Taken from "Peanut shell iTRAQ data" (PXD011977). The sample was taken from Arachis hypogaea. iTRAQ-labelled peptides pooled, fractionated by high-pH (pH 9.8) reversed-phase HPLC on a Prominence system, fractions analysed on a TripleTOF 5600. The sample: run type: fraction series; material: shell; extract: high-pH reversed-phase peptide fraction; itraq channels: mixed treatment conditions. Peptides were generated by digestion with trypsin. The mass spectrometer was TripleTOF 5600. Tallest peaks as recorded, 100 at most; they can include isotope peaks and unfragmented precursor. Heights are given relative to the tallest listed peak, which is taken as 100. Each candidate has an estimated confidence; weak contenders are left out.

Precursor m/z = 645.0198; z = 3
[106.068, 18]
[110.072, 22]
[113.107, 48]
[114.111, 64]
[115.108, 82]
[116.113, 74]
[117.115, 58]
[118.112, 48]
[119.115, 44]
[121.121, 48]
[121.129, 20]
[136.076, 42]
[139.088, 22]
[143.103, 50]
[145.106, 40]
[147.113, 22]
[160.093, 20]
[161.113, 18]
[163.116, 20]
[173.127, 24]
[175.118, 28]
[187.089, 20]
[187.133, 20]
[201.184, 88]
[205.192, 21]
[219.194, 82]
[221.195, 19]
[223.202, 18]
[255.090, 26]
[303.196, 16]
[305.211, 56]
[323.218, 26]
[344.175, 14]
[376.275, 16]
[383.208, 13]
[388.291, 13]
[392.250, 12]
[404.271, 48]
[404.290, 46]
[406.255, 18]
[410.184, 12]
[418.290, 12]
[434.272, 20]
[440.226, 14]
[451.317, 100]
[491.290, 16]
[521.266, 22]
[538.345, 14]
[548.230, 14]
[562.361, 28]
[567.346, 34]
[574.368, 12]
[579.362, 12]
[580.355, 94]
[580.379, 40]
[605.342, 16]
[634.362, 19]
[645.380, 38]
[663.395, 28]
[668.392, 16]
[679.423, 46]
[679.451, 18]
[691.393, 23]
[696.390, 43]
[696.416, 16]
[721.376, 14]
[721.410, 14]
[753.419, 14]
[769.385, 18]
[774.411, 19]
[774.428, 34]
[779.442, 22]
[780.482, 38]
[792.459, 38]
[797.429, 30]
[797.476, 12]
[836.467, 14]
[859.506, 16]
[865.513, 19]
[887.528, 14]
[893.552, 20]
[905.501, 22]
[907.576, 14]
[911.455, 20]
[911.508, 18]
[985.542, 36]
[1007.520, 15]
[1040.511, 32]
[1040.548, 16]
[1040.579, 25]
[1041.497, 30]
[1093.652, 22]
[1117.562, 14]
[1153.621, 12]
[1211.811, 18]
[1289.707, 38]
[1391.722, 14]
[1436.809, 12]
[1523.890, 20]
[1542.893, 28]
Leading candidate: [iTRAQ8plex]-VYETNEITVEK[iTRAQ8plex]
How sure: 0.99
Mods: an iTRAQ 8-plex tag on the N-terminus and an iTRAQ 8-plex tag on K11
Precursor mass error: -15.0 ppm
Matched intensity: 40%
Backbone bonds with an ion: 10 of 10
Taxon: Arachis hypogaea
Residues whose order the peaks leave open: none
Fragment matches: 113.11 is reporter ion, 114.11 is reporter ion, 115.11 is reporter ion, 116.11 is reporter ion, 117.12 is reporter ion, 118.11 is reporter ion, 119.12 is reporter ion, 121.12 is reporter ion, 136.08 is Imm-Y, 305.21 is whole tag, 404.27 is b1, 451.32 is y1, 562.36 is y2-H2O, 567.35 is b2, 580.36 is y2, 668.39 is a3, 679.42 is y3, 696.39 is b3, 780.48 is y4, 797.43 is b4, 893.55 is y5, 911.46 is b5, 1040.51 is b6, 1153.62 is b7